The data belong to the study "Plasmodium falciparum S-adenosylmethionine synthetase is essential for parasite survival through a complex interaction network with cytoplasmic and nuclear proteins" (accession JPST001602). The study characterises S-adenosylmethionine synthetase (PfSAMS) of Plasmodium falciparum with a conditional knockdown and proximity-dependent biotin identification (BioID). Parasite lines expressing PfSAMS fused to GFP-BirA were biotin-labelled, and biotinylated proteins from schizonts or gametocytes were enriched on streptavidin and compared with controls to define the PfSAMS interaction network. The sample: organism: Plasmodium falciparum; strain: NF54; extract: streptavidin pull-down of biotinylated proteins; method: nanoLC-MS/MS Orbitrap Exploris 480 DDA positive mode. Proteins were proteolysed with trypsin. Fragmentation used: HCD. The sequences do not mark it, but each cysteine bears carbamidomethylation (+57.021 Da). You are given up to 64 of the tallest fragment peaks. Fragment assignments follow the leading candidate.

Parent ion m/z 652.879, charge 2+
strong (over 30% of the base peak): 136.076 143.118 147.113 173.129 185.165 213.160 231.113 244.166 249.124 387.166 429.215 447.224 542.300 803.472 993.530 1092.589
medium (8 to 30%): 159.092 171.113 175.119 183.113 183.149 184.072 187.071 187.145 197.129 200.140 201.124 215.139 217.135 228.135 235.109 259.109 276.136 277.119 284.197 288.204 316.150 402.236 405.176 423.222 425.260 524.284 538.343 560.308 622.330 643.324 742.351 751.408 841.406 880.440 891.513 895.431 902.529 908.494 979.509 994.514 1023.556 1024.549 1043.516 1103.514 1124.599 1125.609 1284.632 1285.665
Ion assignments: 147.113 = y_1+, 185.165 = a_2+, 213.160 = b_2+, 423.222 = y_3+, 751.408 = y_6+, 880.440 = y_7+, 993.530 = y_8+, 1092.589 = y_9+
Candidate: VLVLETLNFEK (almost certain, 99%)
Chemical formula: C61H101N13O18 | Measured neutral mass: 1303.743 Da